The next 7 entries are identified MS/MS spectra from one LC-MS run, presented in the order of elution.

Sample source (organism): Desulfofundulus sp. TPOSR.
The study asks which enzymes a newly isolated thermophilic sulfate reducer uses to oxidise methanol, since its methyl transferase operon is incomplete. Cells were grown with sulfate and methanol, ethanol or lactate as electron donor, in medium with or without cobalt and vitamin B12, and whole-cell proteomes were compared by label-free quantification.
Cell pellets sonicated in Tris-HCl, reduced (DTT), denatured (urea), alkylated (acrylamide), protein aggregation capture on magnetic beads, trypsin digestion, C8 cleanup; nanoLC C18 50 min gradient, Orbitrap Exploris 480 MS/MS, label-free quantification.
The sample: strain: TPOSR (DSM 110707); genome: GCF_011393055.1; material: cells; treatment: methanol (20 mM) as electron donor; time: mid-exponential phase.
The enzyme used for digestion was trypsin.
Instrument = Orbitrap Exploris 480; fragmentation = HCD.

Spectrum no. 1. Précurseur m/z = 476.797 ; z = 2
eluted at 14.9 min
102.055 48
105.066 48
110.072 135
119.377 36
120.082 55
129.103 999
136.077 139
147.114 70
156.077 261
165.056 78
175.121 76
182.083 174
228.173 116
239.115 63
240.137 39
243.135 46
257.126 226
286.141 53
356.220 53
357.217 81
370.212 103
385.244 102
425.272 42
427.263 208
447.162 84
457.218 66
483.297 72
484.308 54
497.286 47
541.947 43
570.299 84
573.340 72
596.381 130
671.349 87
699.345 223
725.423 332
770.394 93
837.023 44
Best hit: VKELIITH 0.99
Chemical formula: C44H77N11O12 | Matched intensity: 39%
Peak labels:
y1 +H	156.077
y2 +T	257.126
y3 +I	370.212
y4 +I	483.297
y5 +L	596.381
y6 +E	725.423
y7 2+ +K	427.263
b2 +VK	228.173
b3 +E	357.217
y2-H2O	239.115
int(ELI)	356.220
immonium E	102.055
immonium H	110.072

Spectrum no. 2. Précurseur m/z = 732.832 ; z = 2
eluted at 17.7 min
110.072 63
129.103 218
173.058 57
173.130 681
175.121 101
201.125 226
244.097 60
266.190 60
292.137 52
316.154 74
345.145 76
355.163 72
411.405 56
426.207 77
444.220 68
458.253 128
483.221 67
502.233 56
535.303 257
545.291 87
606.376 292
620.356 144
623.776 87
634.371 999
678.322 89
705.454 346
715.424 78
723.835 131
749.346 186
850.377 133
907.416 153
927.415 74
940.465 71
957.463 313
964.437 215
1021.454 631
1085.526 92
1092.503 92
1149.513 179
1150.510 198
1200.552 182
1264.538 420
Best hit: TVDGAGGGTGM(+15.99)SPWR 0.99
Chemical formula: C60H93N19O22S | Matched intensity: 62%
Peak labels:
y1 +R	175.121
y3 +PW	458.253
y4 +S	545.291
y6 +GM(+15.99)	749.346
y7 +T	850.377
y8 +G	907.416
y9 +G	964.437
y10 +G	1021.454
y11 +A	1092.503
y12 +G	1149.513
y13 +D	1264.538
b2 +TV	201.125
b3 +D	316.154
b5 +GA	444.220
y10-CH4SO	957.463
y10-H2O 2+	502.233
y12-CH4SO	1085.526
y13-CH4SO	1200.552
y13-H2O 2+	623.776
b4-H2O	355.163
b5-H2O	426.207
b6-H2O	483.221
a2	173.130
prec-H2O 2+	723.835
int(DG)	173.058
int(DGA)	244.097
y12 iso1	1150.510

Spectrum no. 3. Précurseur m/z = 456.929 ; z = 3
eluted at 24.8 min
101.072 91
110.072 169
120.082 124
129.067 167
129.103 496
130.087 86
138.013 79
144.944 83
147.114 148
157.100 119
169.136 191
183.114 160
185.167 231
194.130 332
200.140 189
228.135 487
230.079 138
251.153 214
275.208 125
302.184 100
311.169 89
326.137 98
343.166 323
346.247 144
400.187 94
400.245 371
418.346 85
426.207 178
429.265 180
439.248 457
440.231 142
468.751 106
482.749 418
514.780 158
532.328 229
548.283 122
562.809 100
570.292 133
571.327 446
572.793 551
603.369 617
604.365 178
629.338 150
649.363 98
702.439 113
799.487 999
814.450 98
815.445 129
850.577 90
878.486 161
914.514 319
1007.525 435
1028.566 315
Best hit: AGVLNDPVAWAKK 0.99
Chemical formula: C63H101N17O17 | Matched intensity: 55%
Peak labels:
y1 +K	147.114
y2 +K	275.208
y3 +A	346.247
y4 +W	532.328
y5 +A	603.369
y5 2+	302.184
y6 +V	702.439
y7 +P	799.487
y7 2+	400.245
y8 +D	914.514
y9 +N	1028.566
y9 2+	514.780
y10 2+ +L	571.327
y12 2+ +GV	649.363
b2 +AG	129.067
b3 +V	228.135
b6 +LND	570.292
y1-H2O	129.103
y1-NH3	130.087
y10-NH3 2+	562.809
a2	101.072
a3	200.140
int(GV)	157.100
int(ND)	230.079
int(LND)	343.166

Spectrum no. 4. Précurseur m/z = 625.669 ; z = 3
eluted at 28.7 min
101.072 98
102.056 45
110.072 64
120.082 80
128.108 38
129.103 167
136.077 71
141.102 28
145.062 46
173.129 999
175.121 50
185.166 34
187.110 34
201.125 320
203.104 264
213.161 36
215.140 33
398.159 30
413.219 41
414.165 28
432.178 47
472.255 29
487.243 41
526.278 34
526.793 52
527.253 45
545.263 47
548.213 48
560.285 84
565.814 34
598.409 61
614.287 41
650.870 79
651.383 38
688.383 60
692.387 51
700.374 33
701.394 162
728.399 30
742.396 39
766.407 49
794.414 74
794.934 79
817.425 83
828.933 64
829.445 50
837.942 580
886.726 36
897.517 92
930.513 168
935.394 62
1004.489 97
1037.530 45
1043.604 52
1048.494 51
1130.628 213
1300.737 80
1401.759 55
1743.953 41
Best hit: TVSGETGLSIIEKFHEK 0.99
Chemical formula: C83H135N21O28 | Matched intensity: 65%
Peak labels:
y3 +HEK	413.219
y4 +F	560.285
y5 +K	688.383
y6 +E	817.425
y7 +I	930.513
y8 +I	1043.604
y9 +S	1130.628
y9 2+	565.814
y11 +GL	1300.737
y11 2+	650.870
y12 2+ +T	701.394
y14 2+ +GE	794.414
y15 2+ +S	837.942
b2 +TV	201.125
y1-H2O	129.103
y12-H2O 2+	692.387
y15-H2O 2+	828.933
b7-H2O	614.287
a2	173.129
int(SG)	145.062
int(VS)	187.110
immonium E	102.056
immonium H	110.072
immonium F	120.082

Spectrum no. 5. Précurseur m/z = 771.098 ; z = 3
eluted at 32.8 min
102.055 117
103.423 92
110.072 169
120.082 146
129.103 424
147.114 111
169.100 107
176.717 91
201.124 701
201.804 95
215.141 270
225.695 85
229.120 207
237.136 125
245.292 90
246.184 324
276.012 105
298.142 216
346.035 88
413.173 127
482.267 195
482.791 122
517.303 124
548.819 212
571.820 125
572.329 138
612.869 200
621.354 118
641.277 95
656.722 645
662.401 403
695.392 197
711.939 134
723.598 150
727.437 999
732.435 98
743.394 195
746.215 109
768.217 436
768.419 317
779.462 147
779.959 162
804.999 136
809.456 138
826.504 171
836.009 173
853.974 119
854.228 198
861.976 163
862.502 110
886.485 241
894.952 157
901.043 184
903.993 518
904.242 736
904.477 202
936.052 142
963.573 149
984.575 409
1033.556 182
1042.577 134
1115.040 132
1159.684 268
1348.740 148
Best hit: DIDPAEIGKNVPVHVPIVGDVK 0.99
Chemical formula: C104H171N27O32 | Matched intensity: 47%
Peak labels:
y1 +K	147.114
y2 +V	246.184
y5 +VGD	517.303
y7 +PI	727.437
y8 +V	826.504
y9 +H	963.573
y11 +PV	1159.684
y15 2+	779.462
y16 2+ +I	836.009
y18 2+ +AE	936.052
y19 2+ +P	984.575
y19 3+	656.722
b2 +DI	229.120
b6	641.277
b13	1348.740
b14 2+ +H	743.394
b20 2+	1033.556
y1-H2O	129.103
a2	201.124
int(PAE)	298.142
int(PIVGD)	482.267
immonium E	102.055
immonium H	110.072
y15 2+ iso1	779.959

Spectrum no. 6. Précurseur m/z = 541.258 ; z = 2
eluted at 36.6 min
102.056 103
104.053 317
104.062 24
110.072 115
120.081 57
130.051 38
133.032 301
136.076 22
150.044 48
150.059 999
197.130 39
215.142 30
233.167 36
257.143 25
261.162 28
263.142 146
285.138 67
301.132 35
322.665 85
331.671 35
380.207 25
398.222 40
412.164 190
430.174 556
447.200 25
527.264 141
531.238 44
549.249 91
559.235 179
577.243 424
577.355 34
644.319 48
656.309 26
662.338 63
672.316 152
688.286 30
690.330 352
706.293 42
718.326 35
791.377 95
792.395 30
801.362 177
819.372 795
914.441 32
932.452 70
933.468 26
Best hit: EYHFIEIM 0.99
Chemical formula: C51H72N10O14S | Matched intensity: 84%
Peak labels:
y1 +M	150.059
y2 +I	263.142
b3 +EYH	430.174
b4 +F	577.243
b5 +I	690.330
b6 +E	819.372
b7 +I	932.452
b3-H2O	412.164
b4-H2O	559.235
b5-H2O	672.316
b6-H2O	801.362
b7-H2O	914.441
a1	102.056
a4	549.249
a6	791.377
int(FI-CO)	233.167
int(HF-CO)	257.143
int(FI)	261.162
int(HF)	285.138
int(YH)	301.132
int(HFI)	398.222
int(HFIE)	527.264
immonium M	104.053
immonium H	110.072
immonium F	120.081
immonium Y	136.076

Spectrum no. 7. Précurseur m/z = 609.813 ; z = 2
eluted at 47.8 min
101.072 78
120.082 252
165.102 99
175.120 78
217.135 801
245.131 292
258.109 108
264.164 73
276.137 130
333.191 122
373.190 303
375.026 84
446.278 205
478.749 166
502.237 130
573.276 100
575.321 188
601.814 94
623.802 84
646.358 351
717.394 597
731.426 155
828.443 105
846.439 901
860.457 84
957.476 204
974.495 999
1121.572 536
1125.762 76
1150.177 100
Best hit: PFQEAAEIGTR 0.99
Chemical formula: C53H83N15O18 | Matched intensity: 87%
Peak labels:
y1 +R	175.120
y3 +GT	333.191
y4 +I	446.278
y5 +E	575.321
y6 +A	646.358
y7 +A	717.394
y8 +E	846.439
y9 +Q	974.495
y10 +F	1121.572
b2 +PF	245.131
b3 +Q	373.190
b4 +E	502.237
b5 +A	573.276
y9-NH3	957.476
y9-H2O 2+	478.749
a2	217.135
int(QE)	258.109
int(FQ)	276.137
immonium Q	101.072
immonium F	120.082